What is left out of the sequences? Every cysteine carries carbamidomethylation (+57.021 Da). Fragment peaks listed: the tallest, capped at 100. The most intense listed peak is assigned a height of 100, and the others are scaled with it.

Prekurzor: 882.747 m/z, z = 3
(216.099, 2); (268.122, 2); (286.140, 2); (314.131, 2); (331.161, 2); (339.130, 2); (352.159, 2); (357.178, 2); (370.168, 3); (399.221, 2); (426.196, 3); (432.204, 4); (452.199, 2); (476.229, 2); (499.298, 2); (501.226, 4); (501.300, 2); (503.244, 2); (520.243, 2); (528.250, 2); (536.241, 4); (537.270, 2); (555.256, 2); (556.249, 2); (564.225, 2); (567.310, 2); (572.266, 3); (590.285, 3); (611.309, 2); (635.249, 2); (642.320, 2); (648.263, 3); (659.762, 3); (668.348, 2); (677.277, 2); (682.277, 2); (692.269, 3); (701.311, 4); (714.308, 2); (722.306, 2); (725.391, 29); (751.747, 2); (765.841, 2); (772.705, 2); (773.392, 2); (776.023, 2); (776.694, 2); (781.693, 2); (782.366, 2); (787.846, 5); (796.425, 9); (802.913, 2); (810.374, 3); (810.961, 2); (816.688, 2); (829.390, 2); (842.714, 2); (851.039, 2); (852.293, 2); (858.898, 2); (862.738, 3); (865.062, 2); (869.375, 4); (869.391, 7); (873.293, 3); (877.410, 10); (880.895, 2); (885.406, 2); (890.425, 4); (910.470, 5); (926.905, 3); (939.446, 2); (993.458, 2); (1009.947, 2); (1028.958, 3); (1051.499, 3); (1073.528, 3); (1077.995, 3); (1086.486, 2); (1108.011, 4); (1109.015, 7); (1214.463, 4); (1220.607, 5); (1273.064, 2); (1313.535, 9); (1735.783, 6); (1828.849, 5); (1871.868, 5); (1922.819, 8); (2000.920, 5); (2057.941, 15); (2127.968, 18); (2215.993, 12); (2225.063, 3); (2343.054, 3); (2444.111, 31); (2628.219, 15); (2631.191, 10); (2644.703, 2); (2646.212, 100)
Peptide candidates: {"TTTQSAGEITGNVLFYNAPEPLNR, carrying an iron(III) ion in place of three protons (+52.911 Da) at an undetermined site": "fairly confident"}
Species: Caulobacter vibrioides | Neutral mass: 2645.219 Da
Fragment annotation: {"SAG internal": 216.10, "b3-H2O": 286.14, "TTQ internal": 331.16, "b4": 432.20, "y4": 499.30, "b5-H2O": 501.23, "y9++": 537.27, "b6-H2O": 572.27, "b6": 590.29, "y5-NH3": 611.31, "y6": 725.39, "y21+++": 781.69, "y7": 796.43, "y8": 910.47, "y18++": 1028.96, "y9": 1073.53, "y20++": 1108.01, "b12": 1214.46, "y10": 1220.61, "y23++": 1273.06, "b13": 1313.54, "y19": 2127.97, "y21": 2343.05, "y22": 2444.11, "precursor": 2646.21}

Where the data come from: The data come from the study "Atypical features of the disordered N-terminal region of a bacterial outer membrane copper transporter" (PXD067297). The sample is from Caulobacter vibrioides NA1000. Sample details: strain: NA1000; medium: PYE. Digestion protease: trypsin. Run on timsTOF Pro.